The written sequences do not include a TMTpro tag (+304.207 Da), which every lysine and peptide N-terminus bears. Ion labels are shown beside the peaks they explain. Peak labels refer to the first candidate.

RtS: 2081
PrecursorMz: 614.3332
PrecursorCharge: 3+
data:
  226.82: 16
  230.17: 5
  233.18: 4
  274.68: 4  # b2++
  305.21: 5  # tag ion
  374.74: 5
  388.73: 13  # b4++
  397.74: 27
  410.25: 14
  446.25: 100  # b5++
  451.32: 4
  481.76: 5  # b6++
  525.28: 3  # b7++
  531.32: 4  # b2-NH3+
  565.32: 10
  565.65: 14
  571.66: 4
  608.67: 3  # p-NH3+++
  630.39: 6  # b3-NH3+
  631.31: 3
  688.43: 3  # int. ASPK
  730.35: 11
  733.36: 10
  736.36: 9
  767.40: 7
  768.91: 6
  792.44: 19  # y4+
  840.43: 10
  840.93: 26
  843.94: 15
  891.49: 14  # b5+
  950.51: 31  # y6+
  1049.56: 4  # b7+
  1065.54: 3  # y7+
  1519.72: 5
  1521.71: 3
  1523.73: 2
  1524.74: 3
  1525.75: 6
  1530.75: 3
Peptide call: SRVEN[+0.9840]ASPKDE
Conf.: high, 99%
Alternative assignments: none
Elemental formula: C65[13C]14H131N17[15N]4O28 | Monoisotopic mass: 1839.9824 Da | Precursor error: -2.5 ppm | Bonds covered: 5 of 10 | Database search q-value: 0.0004 | Measured neutral mass: 1839.978 Da | Order not shown by the fragments: S1-R2, V3-E4, P8-E11

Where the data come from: Protease: trypsin. The instrument used was Orbitrap Fusion Lumos.